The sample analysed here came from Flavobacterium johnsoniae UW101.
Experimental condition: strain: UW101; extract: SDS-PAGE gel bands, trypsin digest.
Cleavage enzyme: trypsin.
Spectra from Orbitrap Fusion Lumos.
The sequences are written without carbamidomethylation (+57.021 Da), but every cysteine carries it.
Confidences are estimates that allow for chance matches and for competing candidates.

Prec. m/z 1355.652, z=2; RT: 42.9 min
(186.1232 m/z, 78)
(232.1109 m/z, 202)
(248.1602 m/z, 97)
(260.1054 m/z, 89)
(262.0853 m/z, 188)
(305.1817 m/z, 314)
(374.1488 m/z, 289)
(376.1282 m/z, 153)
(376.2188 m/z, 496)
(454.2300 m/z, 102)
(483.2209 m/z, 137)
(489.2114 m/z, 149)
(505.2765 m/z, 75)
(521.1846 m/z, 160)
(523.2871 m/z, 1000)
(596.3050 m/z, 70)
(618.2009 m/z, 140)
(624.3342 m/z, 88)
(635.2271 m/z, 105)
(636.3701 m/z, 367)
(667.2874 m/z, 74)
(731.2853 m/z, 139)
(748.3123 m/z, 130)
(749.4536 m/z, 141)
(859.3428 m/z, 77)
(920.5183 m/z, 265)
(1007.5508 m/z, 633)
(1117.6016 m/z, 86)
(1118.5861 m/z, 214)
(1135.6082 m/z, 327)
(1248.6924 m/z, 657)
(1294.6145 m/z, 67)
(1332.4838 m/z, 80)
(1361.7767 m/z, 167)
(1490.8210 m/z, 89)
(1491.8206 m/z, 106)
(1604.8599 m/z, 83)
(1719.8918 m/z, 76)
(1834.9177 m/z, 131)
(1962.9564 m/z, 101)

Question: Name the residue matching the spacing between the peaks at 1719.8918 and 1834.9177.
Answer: Taking the difference yields 115.0259, in agreement with aspartate (D), residue mass 115.0269.

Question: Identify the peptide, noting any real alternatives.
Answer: CVNM[Oxidation]NLQDDNEILQSGNLIFAGTK (confidence 0.90)

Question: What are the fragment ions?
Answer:
ion	m/z
a2	232.1109
y2	248.1602
b2	260.1054
internal NM[Oxidation]	262.0853
y3	305.1817
b3	374.1488
internal NM[Oxidation]N	376.1282
y4	376.2188
internal NM[Oxidation]NL	489.2114
y5-H2O	505.2765
b4	521.1846
y5	523.2871
b5-NH3	618.2009
b5	635.2271
y6	636.3701
b6-NH3	731.2853
b6	748.3123
y7	749.4536
b7-NH3	859.3428
y9	920.5183
y10	1007.5508
y11-H2O	1117.6016
y11-NH3	1118.5861
y11	1135.6082
y12	1248.6924
b11-NH3	1332.4838
y13	1361.7767
y14	1490.8210
y14 M+1	1491.8206
y15	1604.8599
y16	1719.8918
y17	1834.9177

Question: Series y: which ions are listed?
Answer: y2, y3, y4, y5, y6, y7, y9, y10, y11, y12, y13, y14, y15, y16 and y17.

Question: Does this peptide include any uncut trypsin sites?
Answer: None present.